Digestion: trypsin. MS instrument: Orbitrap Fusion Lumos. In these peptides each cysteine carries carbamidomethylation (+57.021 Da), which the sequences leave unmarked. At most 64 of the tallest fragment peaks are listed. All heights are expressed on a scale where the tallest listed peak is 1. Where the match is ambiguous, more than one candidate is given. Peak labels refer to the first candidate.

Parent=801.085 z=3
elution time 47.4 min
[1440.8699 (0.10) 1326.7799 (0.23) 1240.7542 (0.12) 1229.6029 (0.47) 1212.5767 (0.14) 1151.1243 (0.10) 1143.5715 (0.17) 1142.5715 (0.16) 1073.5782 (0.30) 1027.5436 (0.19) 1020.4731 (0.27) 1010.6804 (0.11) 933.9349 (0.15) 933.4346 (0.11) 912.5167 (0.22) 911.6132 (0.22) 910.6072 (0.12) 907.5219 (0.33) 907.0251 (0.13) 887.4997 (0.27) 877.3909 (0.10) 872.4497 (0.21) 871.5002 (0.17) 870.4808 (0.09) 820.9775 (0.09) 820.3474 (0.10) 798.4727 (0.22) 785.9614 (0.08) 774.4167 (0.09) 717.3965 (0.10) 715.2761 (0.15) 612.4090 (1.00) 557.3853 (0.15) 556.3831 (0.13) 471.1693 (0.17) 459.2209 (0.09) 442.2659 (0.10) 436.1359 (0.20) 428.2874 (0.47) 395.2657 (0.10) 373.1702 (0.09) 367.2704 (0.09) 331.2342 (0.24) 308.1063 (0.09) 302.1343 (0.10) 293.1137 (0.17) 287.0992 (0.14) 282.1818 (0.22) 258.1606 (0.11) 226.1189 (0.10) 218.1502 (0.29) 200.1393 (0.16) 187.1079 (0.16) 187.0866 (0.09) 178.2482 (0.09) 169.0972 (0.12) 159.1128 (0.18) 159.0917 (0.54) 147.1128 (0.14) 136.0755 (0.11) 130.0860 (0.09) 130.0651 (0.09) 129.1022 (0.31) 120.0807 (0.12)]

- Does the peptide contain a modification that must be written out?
  No, there is none to report.

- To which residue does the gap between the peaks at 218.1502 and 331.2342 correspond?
  The distance between the peaks is 113.0840, which fits the residue mass of leucine or isoleucine (L/I), 113.0841.

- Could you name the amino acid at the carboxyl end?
  Lysine, i.e. K.

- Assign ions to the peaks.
  imm F 120.0807; y1-H2O 129.1022; y1-NH3 130.0860; y1 147.1128; imm W 159.0917; int(VS-CO) 159.1128; int(PA) 169.0972; int(VS) 187.1079; b2 200.1393; y2 218.1502; int(PAL) 282.1818; int(DNG) 287.0992; int(VSD) 302.1343; y3 331.2342; int(PALL) 395.2657; b4 442.2659; y6 612.4090; b6 717.3965; b7 774.4167; y8 798.4727; b8-NH3 870.4808; b8 887.4997; y9 912.5167; y10 1027.5436; b9 1073.5782; y11 1142.5715; y11 M+1 1143.5715; y12-NH3 1212.5767; y12 1229.6029

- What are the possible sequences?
  AKELFQGLWVSDDNGEPALLAK
Probability: 99%

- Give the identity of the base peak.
  The peak at m/z 612.4090 is y6: the last 6 residues (PALLAK), charge 1+.

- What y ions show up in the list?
  y1, y2, y3, y6, y8, y9, y10, y11 and y12.